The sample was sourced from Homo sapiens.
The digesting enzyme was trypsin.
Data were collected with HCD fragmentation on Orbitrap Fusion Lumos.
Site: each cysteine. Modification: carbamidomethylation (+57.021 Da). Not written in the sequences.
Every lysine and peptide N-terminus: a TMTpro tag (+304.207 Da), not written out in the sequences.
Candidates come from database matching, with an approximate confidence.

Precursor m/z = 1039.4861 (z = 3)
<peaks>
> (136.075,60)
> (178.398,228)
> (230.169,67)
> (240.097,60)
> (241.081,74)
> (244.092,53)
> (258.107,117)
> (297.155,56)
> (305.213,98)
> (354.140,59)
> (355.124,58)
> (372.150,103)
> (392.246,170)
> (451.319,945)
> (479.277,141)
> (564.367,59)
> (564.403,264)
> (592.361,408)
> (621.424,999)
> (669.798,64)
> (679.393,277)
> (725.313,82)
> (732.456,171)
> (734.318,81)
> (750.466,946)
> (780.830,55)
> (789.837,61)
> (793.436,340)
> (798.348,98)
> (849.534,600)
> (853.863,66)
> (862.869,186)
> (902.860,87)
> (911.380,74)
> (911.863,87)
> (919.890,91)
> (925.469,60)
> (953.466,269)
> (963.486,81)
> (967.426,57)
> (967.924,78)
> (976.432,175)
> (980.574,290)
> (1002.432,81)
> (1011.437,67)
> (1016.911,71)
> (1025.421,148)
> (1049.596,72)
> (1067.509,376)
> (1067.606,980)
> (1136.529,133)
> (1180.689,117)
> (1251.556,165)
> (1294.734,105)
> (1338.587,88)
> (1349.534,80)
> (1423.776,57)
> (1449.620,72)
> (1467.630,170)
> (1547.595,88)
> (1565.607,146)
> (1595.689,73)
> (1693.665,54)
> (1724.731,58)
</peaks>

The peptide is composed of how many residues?
A total of 22 residues.

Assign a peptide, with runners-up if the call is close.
{"SSLSNCNS(+79.97)DSEQENISMVEGLK": 0.90, "SSLSNCNSDS(+79.97)EQENISMVEGLK": 0.05}

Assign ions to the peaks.
m/z 240.097: int EQ-H2O
m/z 244.092: int EN
m/z 258.107: int EQ
m/z 305.213: whole tag
m/z 354.140: int QEN-H2O
m/z 372.150: int QEN
m/z 392.246: b1
m/z 451.319: y1
m/z 479.277: b2
m/z 564.367: a3
m/z 564.403: y2
m/z 592.361: b3
m/z 621.424: y3
m/z 679.393: b4
m/z 732.456: y4-H2O
m/z 750.466: y4
m/z 793.436: b5
m/z 849.534: y5
m/z 925.469: a6
m/z 953.466: b6
m/z 980.574: y6
m/z 1049.596: y7-H2O
m/z 1067.509: b7
m/z 1067.606: y7
m/z 1136.529: b8-H3PO4
m/z 1180.689: y8
m/z 1251.556: b9-H3PO4
m/z 1294.734: y9
m/z 1338.587: b10-H3PO4
m/z 1349.534: b9
m/z 1423.776: y10
m/z 1467.630: b11-H3PO4
m/z 1547.595: b11-H2O
m/z 1565.607: b11
m/z 1595.689: b12-H3PO4
m/z 1693.665: b12
m/z 1724.731: b13-H3PO4

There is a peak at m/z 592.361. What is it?
m/z 592.361 is labelled b3, which refers to the first 3 residues (SSL), charge 1+.

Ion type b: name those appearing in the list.
b1, b2, b3, b4, b5, b6, b7, b9, b11 and b12.

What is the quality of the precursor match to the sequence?
With a calculated m/z of 1039.4851, the error comes to +0.9 ppm.

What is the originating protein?
SHC SH2 domain-binding protein 1 (SHCBP1, Q8NEM2), residues 266 to 287.